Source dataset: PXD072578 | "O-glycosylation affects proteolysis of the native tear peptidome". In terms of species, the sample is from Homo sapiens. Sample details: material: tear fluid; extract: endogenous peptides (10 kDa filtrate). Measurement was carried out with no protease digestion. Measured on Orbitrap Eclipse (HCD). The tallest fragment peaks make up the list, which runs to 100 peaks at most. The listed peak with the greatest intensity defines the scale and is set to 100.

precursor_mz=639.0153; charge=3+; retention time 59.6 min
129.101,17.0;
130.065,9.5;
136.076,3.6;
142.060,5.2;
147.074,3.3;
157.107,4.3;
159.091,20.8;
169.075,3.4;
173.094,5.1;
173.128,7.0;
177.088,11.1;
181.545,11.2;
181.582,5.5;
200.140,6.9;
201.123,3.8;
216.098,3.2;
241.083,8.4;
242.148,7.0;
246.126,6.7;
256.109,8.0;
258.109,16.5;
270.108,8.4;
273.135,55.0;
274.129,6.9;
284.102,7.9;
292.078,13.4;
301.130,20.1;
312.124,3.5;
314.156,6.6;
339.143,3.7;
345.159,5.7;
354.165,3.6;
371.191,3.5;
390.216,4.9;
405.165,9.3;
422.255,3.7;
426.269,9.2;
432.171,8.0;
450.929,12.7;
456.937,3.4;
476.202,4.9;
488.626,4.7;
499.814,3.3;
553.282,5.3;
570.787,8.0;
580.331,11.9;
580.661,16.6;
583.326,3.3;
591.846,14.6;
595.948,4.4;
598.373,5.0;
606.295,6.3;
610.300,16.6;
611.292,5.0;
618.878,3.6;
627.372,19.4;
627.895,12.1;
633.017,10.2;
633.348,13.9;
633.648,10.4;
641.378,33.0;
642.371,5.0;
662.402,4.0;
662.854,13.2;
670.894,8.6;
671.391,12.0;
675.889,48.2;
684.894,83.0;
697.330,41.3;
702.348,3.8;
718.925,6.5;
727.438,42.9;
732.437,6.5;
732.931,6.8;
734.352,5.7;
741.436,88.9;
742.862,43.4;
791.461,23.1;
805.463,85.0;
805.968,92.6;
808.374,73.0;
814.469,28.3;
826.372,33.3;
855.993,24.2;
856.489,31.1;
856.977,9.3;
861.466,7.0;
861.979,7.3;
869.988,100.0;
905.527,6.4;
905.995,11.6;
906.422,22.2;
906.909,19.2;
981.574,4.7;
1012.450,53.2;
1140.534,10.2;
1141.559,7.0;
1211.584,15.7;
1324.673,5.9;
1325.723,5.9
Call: RQLSLPRFPSVSLQEAS
Probability correct: 0.99
Mods: none | Elemental formula: C84H139N25O26 | Error: -4.3 ppm | Matched intensity: 37% | Backbone bonds with an ion: 8 of 16 | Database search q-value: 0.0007 | Protein: Proline-rich protein 4 (PRR4, Q16378) | Location: 100-116 | Protein's organism: Homo sapiens | Precursor neutral mass: 1914.024 Da | Order taken from the database: R1-L5, P6-R7, F8-S10, A16-S17
Identified fragments: 177.088 y(2), 426.269 b(7)++, 583.326 b(10)-NH3++, 591.846 b(10)++, 598.373 b(5), 633.017 p-H2O+++, 633.348 p-NH3+++, 641.378 b(11)++, 675.889 b(12)-H2O++, 684.894 b(12)++, 732.437 b(13)-H2O++, 732.931 b(13)-NH3++, 741.436 b(13)++, 805.463 b(14)++, 805.968 b(14)++ iso1, 861.466 b(15)-NH3++, 869.988 b(15)++, 981.574 b(8)-NH3
Probable co-eluting peptide: NWMC(+57.02)LAKWESGYNTR, 3+, precursor 639.29. Ions: 301.130 b(2), 432.171 b(3), 610.300 y(5), 697.330 y(6), 826.372 y(7), 1012.450 y(8), 1211.584 y(10), 1324.673 y(11)